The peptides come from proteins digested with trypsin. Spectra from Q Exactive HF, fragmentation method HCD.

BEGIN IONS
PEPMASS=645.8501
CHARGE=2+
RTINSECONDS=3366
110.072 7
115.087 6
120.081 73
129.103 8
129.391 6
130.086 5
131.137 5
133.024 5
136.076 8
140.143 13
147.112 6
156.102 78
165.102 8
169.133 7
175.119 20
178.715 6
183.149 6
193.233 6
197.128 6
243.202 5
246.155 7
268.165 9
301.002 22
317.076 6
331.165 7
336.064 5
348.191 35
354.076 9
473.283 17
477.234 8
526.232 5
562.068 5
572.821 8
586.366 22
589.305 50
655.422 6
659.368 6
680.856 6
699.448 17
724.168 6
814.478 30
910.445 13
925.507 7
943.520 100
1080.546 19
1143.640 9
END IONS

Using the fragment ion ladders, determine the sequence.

The uncharged mass of the precursor at m/z 645.8501 (2+) is 1289.686 Da.

y ions in order from the C-terminus, measured from water plus a proton (19.018):
y1 175.119: +156.101 = R
y2 246.155: +71.036 = A
y4 473.283: +227.128 = a gap that may be A + R, or L/I + N, or Q + V (this step gives no order)
y5 586.366: +113.083 = L/I
y6 699.448: +113.082 = L/I
y7 814.478: +115.030 = D
y8 943.520: +129.042 = E
y ion 1143.640: +200.120 = a gap that may be L/I + S, or T + V (this step gives no order)
MH+ exceeds the last y ion by 147.05, corresponding to F

Stepping through the b ions from the N-terminus, beginning from a proton (1.007):
b ion 348.191: +347.184 = a gap, left open
b ion 477.234: +129.043 = E

Combined: F<200.120>EDLL<227.128>AR. These steps give only the mass of each gap. Mass does not tell L from I, so L stands for either.

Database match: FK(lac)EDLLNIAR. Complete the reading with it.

200.120: K(lac), 200.116 by calculation
227.128: NI, 227.127 by calculation
Peptide mass: 1289.698 Da (calculated).

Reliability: 90%
Interpreted peaks: y8 943.520; immonium F 120.081; b2 348.191; y7 814.478; y5 586.366; y1 175.119; y4 473.283; y6 699.448; y9 1143.640; b3 477.234; b2-NH3 331.165; y8-H2O 925.507; y2 246.155